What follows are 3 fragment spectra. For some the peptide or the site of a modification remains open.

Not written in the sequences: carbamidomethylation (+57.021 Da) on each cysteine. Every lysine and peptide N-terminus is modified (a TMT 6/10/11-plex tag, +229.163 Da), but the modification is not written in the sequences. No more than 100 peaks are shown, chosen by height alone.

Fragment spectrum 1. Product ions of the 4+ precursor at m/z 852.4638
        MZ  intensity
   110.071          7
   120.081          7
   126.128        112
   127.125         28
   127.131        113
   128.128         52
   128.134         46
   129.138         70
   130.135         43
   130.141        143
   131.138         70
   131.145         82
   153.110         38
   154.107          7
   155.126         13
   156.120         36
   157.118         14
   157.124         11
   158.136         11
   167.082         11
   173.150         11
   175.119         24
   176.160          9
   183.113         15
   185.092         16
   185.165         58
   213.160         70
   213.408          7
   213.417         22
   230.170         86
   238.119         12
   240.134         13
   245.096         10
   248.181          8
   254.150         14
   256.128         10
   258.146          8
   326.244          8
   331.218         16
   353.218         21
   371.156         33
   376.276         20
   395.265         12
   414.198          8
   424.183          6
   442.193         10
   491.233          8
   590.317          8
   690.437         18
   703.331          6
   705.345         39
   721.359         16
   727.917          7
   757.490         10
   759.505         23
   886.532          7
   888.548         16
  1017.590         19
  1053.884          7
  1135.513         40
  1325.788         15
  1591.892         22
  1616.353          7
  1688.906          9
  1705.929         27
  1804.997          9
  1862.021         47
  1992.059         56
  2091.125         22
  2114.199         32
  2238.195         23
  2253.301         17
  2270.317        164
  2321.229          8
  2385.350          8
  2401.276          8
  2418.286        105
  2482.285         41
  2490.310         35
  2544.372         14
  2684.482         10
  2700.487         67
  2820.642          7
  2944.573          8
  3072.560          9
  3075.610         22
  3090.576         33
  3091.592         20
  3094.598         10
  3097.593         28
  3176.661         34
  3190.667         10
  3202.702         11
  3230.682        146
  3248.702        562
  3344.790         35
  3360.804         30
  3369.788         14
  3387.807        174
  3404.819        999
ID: TMQDSVEDFKTKYEEEINKR, good, 90%
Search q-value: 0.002
Ion assignments:
- y1 +R, 175.119
- y4 +INK, 759.505
- y5 +E, 888.548
- y6 +E, 1017.590
- b1 +T, 331.218
- b3 +MQ, 590.317
- b4 +D, 705.345
- b8, 1135.513
- y16-H2O, 2684.482
- imm(F), 120.081
- whole tag, 230.170
- reporter, 126.128
- reporter, 127.125
- reporter, 127.131
- reporter, 128.128
- reporter, 128.134
- reporter, 129.138
- reporter, 130.135
- reporter, 130.141
- reporter, 131.138
- reporter, 131.145

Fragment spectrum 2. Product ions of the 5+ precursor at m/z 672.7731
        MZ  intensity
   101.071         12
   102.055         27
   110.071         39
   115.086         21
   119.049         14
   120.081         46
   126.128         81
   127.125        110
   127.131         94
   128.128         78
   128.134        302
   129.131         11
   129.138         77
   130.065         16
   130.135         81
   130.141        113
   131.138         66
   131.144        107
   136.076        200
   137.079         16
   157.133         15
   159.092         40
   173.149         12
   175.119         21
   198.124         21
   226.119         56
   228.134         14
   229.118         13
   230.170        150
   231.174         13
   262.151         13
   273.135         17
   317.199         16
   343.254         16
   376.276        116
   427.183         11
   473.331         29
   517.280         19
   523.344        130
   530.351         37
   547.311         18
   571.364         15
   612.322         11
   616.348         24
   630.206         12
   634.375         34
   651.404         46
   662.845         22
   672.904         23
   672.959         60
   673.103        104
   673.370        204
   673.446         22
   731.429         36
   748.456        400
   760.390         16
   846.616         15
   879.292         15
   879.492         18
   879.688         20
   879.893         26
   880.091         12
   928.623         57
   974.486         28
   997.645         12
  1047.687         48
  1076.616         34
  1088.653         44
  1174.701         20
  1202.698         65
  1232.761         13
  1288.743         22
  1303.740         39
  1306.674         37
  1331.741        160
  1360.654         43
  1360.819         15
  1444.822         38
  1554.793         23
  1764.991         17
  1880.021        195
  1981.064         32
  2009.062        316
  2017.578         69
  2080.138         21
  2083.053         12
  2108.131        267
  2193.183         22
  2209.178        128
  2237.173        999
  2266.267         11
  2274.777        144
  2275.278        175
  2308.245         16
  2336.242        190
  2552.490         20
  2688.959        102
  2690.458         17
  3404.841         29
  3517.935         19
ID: WTSKDKMAEDEVEVYIPQFK, firm, 99%
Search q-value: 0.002
Ion assignments:
- y1 +K, 376.276
- y2 +F, 523.344
- y3 +Q, 651.404
- y4 +P, 748.456
- b5, 1076.616
- b9, 1764.991
- b10 +D, 1880.021
- b11 +E, 2009.062
- b12 +V, 2108.131
- b13 +E, 2237.173
- b14 +V, 2336.242
- y3-NH3, 634.375
- y4-NH3, 731.429
- a11, 1981.064
- a12, 2080.138
- a13, 2209.178
- a14, 2308.245
- internal-PQ-CO, 198.124
- internal-PQ, 226.119
- internal-EV, 229.118
- imm(Q), 101.071
- imm(E), 102.055
- imm(F), 120.081
- imm(Y), 136.076
- imm(W), 159.092
- whole tag, 230.170
- reporter, 126.128
- reporter, 127.125
- reporter, 127.131
- reporter, 128.128
- reporter, 128.134
- reporter, 129.131
- reporter, 129.138
- reporter, 130.135
- reporter, 130.141
- reporter, 131.138
- reporter, 131.144
- imm(Y) iso1, 137.079
- whole tag iso1, 231.174

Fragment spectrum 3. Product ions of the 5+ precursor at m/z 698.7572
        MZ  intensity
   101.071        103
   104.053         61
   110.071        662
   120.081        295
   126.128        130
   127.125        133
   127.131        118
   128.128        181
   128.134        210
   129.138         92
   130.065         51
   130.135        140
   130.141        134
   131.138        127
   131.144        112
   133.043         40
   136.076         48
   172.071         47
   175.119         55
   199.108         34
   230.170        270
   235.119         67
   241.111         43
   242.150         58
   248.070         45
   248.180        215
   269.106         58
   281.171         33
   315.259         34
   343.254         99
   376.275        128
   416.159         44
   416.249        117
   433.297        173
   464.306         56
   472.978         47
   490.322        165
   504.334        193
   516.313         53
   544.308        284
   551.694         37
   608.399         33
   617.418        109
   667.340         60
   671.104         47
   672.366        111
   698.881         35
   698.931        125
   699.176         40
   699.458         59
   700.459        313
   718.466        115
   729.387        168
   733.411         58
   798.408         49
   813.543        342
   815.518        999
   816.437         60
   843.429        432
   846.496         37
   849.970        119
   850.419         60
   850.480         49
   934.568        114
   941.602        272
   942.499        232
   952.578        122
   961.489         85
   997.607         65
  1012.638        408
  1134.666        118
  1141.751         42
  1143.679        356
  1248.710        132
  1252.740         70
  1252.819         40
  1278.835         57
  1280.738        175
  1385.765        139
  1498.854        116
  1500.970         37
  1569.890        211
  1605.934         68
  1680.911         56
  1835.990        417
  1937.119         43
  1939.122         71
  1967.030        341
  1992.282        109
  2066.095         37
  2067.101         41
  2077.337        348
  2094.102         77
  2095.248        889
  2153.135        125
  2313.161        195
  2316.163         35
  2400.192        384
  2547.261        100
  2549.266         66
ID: no confident match

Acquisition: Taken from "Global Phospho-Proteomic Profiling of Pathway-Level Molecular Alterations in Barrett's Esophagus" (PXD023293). Material from Homo sapiens was analysed. enzyme=trypsin. Spectrometer: Q Exactive HF-X. Fragment peaks have been charge-reduced to 1+ wherever their charge could be determined.